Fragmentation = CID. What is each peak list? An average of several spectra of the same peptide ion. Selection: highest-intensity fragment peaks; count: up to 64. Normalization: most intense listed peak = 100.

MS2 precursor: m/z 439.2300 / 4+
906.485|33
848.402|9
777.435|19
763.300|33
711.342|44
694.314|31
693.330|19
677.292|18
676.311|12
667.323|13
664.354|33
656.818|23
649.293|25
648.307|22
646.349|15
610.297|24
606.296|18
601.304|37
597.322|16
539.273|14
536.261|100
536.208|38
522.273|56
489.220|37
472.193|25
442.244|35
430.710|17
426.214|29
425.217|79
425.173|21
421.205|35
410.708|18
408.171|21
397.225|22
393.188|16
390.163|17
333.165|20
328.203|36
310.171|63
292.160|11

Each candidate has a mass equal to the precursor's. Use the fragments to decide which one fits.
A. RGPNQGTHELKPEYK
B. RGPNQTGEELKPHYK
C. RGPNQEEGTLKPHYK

Option A: RGPNQGTHELKPEYK. Counting the matched b and y ions gives 12 for A, 5 for B and 3 for C.

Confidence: confident, 99%
Peaks accounted for:
292.160: y2-H2O
310.171: y2
390.163: int(PEY)
397.225: a4
421.205: y3-H2O
425.173: int(GTHE)
425.217: b4
426.214: b4 13C
489.220: b9++
522.273: y8++
536.261: y4
601.304: y10++
610.297: b6
646.349: y5-H2O
656.818: y11-NH3++
664.354: y5
693.330: b7-H2O
694.314: b7-NH3
711.342: b7
777.435: y6
848.402: b8
906.485: y7